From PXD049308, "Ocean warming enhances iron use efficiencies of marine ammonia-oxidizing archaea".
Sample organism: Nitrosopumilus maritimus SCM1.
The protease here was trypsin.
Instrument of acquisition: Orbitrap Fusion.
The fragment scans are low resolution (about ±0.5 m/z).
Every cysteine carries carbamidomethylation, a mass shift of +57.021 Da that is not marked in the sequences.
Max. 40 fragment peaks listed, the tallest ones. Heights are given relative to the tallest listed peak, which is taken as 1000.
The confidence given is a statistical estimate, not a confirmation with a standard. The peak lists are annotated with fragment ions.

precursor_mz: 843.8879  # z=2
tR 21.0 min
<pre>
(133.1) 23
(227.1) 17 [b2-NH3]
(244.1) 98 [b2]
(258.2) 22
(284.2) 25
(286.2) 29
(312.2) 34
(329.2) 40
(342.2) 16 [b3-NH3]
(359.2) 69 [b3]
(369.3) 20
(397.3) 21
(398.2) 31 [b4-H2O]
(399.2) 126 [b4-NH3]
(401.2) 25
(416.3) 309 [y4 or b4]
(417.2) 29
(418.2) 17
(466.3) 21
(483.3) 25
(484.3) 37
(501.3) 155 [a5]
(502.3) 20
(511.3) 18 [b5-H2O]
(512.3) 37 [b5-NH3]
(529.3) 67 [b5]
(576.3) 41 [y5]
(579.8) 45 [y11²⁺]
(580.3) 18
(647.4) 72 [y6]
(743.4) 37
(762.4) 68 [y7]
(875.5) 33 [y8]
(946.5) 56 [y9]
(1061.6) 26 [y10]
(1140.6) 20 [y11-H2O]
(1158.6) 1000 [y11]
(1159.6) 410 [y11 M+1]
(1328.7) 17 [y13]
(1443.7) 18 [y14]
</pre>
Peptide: DQDGIPDAIDACPTAK
Confidence in the match: very strong, 99%
Other possibilities: -
Modified residues: only the fixed ones | Molecular formula: C69H111N19O28S | Matched intensity: 86% | Bonds covered: 9 of 15 | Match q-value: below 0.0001 | Precursor neutral mass: 1685.761 Da | Residues the ladder does not order: D1-Q2, G4-I5, C12-K16